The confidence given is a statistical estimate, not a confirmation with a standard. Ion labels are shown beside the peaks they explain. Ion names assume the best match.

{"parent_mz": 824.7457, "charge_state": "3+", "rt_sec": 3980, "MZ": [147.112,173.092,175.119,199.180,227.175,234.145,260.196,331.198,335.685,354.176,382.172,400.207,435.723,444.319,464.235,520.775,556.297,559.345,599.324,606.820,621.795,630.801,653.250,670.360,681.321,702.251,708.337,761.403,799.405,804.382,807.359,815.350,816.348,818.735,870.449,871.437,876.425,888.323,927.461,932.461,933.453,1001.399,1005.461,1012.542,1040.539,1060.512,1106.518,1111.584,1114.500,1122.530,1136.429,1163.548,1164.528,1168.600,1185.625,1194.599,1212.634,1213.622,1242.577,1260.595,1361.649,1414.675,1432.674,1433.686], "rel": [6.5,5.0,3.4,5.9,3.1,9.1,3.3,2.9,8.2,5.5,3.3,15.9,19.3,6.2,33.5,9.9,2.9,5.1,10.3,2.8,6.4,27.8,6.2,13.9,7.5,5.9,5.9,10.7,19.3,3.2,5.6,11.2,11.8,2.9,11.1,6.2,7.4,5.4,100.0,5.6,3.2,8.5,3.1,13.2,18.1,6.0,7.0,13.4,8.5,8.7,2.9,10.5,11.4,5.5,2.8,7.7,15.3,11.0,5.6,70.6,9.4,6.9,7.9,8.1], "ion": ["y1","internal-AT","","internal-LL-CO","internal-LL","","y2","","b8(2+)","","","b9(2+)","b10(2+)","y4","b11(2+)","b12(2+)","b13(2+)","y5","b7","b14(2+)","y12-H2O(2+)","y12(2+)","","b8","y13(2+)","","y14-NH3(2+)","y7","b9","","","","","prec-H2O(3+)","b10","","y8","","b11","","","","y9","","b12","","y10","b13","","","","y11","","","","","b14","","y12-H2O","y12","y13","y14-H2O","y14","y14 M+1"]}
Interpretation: RAAAASAAEAGIATPGTEDSDDALLK - confident
Bond coverage: 17 of 25
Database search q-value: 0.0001
Order taken from the database: R1-A7, S20-D21, A23-L24

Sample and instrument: Organism(s): Rattus norvegicus. Experimental condition: material: beta cell line (insulinoma cells); extract: anti-FLAG co-immunoprecipitate, on-bead tryptic digest. Proteolysis was carried out with trypsin. Which instrument and fragmentation? Q Exactive and HCD.